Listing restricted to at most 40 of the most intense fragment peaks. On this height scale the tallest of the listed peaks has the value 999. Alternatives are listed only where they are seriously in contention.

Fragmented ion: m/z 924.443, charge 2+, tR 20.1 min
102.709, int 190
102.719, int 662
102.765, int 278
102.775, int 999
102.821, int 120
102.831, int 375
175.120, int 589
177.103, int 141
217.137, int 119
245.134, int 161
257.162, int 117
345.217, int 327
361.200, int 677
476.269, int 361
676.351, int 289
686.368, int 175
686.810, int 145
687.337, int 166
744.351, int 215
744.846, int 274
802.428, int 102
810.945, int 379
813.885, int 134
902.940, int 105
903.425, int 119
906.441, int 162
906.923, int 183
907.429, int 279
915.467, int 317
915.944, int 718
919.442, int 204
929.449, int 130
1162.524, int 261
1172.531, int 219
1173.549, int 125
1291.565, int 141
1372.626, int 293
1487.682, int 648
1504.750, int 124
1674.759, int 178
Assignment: GFRPVENENEAEMAVR
Assignment confidence: 90%
Elemental formula: C77H122N24O27S; Calculated mass: 1846.8632 Da; Intensity explained: 49%; Protein: Lipoprotein, putative (DVU_2630, Q728H3); Position in protein: 78-93
Marked peaks: 175.120 [y1]; 476.269 [y4]; 676.351 [y6]; 919.442 [y8]; 1162.524 [y10]; 1291.565 [y11]; 1487.682 [y13]; 744.351 [y13^2]; 361.200 [b3]; 686.368 [b6]; 929.449 [b8]; 1172.531 [b10]; 1372.626 [b12]; 686.810 [b12^2]; 257.162 [y2-NH3]; 813.885 [y14-NH3^2]; 177.103 [a2]; 915.944 [precursor-NH3^2]

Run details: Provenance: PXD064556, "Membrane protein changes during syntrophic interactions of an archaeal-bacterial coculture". The study's record names Nitratidesulfovibrio vulgaris str. Hildenborough and Methanococcus maripaludis S2. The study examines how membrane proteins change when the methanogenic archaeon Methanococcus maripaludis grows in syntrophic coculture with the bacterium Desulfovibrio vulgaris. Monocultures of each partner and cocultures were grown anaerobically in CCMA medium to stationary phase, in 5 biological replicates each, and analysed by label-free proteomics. Digestion of the proteins employed trypsin. Mass spectrometer: Orbitrap Exploris 480. Fragmentation method: HCD.